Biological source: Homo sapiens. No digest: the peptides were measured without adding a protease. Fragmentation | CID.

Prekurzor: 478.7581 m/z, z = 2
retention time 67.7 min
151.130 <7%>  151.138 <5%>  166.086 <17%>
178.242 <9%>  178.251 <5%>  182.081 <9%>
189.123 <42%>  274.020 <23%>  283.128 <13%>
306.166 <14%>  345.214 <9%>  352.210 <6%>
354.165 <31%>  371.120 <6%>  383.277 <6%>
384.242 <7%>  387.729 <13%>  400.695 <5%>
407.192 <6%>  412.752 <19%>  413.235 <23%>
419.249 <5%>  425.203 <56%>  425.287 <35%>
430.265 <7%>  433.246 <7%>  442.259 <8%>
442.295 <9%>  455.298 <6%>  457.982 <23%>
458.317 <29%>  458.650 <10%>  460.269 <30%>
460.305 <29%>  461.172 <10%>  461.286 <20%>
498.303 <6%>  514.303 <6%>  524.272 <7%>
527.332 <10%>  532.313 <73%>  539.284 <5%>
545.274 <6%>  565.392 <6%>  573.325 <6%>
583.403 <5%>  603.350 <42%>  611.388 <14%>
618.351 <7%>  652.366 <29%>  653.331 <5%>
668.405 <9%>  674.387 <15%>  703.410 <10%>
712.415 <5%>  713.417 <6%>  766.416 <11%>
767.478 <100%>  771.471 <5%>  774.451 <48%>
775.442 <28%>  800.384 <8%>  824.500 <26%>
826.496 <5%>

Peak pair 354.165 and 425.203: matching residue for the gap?
The peaks are 71.038 apart, matching alanine (A) with residue mass 71.037.

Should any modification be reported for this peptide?
Modifications to report: none.

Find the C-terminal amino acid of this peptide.
Residue: tyrosine (Y).

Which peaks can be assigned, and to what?
y1 = 182.081, y2 = 283.128, y3 = 354.165, y4-H2O = 407.192, y4 = 425.203, b4 = 433.246, b5-H2O = 514.303, y5 = 524.272, b5 = 532.313, b6 = 603.350, y6-H2O = 653.331, b7 = 674.387, y7-H2O = 766.416, b8 = 775.442

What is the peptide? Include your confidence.
TALFVAATY (almost certain)
Looks chimeric with: RLIDLGVGL, 2+, precursor 478.30. Ions: y2 = 189.123, y4 = 345.214, b3 = 383.277, b4 = 498.303, y6 = 573.325, b5 = 611.388, b6 = 668.405, b7 = 767.478, b8 = 824.500